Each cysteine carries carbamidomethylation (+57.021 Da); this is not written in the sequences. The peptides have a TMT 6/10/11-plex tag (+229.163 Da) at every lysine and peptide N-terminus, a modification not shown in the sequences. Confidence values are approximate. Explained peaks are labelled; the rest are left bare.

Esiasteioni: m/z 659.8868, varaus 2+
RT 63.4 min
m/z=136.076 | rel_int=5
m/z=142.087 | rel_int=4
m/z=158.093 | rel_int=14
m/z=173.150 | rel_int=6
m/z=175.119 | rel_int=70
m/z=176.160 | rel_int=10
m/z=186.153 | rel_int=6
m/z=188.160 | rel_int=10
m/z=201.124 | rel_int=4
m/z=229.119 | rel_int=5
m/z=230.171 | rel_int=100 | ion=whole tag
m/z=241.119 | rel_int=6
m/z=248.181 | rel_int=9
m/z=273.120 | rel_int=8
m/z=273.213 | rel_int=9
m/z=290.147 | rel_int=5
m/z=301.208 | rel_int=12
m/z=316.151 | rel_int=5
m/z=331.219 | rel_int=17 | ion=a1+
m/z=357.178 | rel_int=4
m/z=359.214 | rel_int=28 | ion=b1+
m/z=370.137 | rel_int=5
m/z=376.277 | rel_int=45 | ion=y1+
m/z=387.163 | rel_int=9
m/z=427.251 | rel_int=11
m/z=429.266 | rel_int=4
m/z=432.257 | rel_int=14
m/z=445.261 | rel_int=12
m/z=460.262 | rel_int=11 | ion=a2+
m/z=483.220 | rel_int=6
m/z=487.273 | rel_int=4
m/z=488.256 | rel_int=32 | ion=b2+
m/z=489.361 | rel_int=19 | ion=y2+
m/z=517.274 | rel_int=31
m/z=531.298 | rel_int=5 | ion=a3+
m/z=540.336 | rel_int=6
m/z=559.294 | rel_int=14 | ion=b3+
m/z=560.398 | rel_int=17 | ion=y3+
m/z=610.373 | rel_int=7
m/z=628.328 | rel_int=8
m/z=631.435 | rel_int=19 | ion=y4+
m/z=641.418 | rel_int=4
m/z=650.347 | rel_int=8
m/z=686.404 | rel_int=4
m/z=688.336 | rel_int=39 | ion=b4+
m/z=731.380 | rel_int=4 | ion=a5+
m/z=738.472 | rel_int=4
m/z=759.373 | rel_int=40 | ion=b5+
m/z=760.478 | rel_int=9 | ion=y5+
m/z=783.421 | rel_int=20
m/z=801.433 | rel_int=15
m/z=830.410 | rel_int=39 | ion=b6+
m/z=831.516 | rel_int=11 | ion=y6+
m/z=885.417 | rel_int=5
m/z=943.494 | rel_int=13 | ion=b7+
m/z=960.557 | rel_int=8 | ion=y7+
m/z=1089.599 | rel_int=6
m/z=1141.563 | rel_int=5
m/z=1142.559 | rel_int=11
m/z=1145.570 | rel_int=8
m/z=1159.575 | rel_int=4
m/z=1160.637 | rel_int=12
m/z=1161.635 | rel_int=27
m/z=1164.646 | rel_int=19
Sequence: EEAEAALK
How sure: 99%
Competing matches: n/a
Molecular formula: C52[13C]8H101N11[15N]2O19; Intensity explained: 50%; Cleavages seen: 7 of 7; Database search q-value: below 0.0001; Protein: Regulator of microtubule dynamics protein 3 (Rmdn3, Q3UJU9); Protein's organism: Mus musculus; Precursor neutral mass: 1317.759 Da

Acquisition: Organism of origin: Mus musculus. Conditions of this sample: material: spinal cord, Triton X-100 insoluble fraction; extract: 0.5% Triton X-100 insoluble fraction. The peptides come from proteins digested with trypsin. The instrument used was Orbitrap Fusion Lumos.